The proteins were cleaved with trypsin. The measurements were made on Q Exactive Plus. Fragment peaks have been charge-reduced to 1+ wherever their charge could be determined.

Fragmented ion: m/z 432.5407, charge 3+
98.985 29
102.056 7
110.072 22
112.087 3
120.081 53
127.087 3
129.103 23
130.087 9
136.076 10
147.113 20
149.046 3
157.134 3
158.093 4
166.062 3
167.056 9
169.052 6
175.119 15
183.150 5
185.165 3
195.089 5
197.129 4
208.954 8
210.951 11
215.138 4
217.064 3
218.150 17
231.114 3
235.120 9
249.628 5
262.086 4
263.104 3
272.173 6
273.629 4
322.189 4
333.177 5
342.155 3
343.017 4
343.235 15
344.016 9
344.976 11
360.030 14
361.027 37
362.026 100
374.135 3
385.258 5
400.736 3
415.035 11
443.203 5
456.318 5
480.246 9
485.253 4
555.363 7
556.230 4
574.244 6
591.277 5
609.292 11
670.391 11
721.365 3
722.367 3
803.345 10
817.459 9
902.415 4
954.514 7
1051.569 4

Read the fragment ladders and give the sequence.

The uncharged mass of the precursor at m/z 432.5407 (3+) is 1294.600 Da.

y-ion ladder, read starting at the C-terminus, from H2O plus a proton (19.018):
y1 147.113: +128.095 = K
y2 218.150: +71.037 = A
y3 333.177: +115.027 = D
y4 480.246: +147.069 = F
y5 609.292: +129.046 = E
y6 722.367: +113.075 = L/I
Going from the last y ion to the whole peptide (MH+): 573.24 = a gap, left open

b series read N-terminus first; origin at a proton (1.007):
b(n) 342.155: +341.148 = a gap, left open
b(n) 443.203: +101.048 = T
b(n) 574.244: +131.041 = M

These singly charged ions give only part of the sequence: [gap 341.148]TMLEFDAK. Read L as L or I.

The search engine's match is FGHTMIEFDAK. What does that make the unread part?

341.148: FGH, 341.149 by calculation
The whole peptide comes to 1294.602 Da, against 1294.600 measured.

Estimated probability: 99%
Identified fragments:
147.11  y1 +K
218.15  y2 +A
333.18  y3 +D
480.25  y4 +F
609.29  y5 +E
722.37  y6 +I
342.16  b3 +FGH
443.20  b4 +T
574.24  b5 +M
129.10  y1-H2O
130.09  y1-NH3
591.28  y5-H2O
556.23  b5-H2O
102.06  imm. E
110.07  imm. H
120.08  imm. F